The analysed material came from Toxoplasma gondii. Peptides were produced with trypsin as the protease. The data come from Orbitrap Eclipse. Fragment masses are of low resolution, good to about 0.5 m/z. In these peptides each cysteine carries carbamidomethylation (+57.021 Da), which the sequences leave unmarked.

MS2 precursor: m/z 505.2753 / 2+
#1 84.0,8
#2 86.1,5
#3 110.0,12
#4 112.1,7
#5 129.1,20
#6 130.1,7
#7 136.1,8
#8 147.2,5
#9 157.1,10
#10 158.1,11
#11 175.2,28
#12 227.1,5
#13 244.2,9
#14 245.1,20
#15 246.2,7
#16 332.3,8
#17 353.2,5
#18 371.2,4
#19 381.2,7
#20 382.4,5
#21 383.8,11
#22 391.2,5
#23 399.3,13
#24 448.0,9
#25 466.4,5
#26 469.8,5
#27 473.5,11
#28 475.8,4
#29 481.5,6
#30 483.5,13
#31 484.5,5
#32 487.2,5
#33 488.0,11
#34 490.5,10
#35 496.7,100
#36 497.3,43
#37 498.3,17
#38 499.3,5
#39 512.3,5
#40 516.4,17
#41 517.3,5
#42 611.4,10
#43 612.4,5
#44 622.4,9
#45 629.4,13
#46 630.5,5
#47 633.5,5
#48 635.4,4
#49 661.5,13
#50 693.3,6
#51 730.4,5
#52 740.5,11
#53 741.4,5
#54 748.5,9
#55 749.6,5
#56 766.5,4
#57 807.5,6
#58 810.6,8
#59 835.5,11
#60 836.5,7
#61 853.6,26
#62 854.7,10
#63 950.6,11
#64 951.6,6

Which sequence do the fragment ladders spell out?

The precursor ion at m/z 505.2753 carries charge 2+, so its neutral mass is 1008.536 Da.

Reading the y ions from the C-terminus, with water plus a proton (19.018) as the start:
y1 175.2: +156.2 = R
y? 512.3: +337.1 = an open gap
y? 611.4: +99.1 = V
y? 740.5: +129.1 = E
y? 853.6: +113.1 = L/I
The last y ion falls 155.9 short of MH+, which corresponds to R

b ions in order from the N-terminus, measured from a proton (1.007):
b? 399.3: +398.3 = an open gap
b? 661.5: +262.2 = perhaps D + F, or D + M(+15.99), or M + M, or V + Y (order unknown)
b? 748.5: +87.0 = S
b? 835.5: +87.0 = S
Delta (MH+ - H2O - last b): 156.0 = R

Between the cleavages of b 661.5 and y 512.3, by the precursor mass: 163.2 = Y

Spectrum assigned to RLEVYSSR (calc. 1008.535 Da). Note that the steps do not separate L from I.

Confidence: high, 99%
Assigned peaks:
mz,ion
86.1,immonium L/I
129.1,a(1)
136.1,immonium Y
157.1,y(1)-H2O
175.2,y(1)
244.2,y(2)-H2O
245.1,y(2)-NH3
332.3,y(3)-NH3
399.3,b(3)
496.7,p-H2O^2+
512.3,y(4)
611.4,y(5)
612.4,y(5) iso1
633.5,a(5)
661.5,b(5)
730.4,b(6)-H2O
740.5,y(6)
741.4,y(6) iso1
748.5,b(6)
749.6,b(6) iso1
807.5,a(7)
835.5,b(7)
853.6,y(7)
854.7,y(7) iso1